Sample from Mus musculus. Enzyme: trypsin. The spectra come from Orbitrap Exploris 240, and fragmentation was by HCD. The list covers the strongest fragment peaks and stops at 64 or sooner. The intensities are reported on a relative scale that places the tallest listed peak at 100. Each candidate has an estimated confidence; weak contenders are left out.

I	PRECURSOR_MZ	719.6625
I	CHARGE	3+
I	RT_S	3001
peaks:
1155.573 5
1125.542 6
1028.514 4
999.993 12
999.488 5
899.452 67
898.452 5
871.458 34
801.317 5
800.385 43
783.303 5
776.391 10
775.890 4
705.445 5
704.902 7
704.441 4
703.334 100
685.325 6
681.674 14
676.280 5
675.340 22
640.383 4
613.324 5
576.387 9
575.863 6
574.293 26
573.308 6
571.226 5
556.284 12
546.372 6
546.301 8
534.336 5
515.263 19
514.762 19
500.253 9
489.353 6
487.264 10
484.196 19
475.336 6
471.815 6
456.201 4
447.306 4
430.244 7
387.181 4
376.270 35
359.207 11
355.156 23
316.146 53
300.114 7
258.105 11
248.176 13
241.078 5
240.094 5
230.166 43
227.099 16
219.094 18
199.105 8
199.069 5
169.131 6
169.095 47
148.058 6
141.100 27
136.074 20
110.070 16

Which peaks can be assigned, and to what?
148.058 [y1], 219.094 [y2], 230.166 [intact tag], 316.146 [y3], 355.156 [int. PEQ], 359.207 [b1], 387.181 [y4], 430.244 [b2], 484.196 [int. PEQE], 487.264 [b3], 546.301 [a4], 556.284 [b4-H2O], 571.226 [int. PEQES], 574.293 [b4], 675.340 [a5], 685.325 [b5-H2O], 703.334 [b5], 800.385 [b6], 871.458 [a7], 899.452 [b7], 1125.542 [b9]

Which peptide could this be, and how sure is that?
(tmt)-EAGSEPVPEQESTEAAPAE (prob. 0.99)

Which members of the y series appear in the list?
y1, y2, y3 and y4.

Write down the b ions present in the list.
b1, b2, b3, b4, b5, b6, b7 and b9.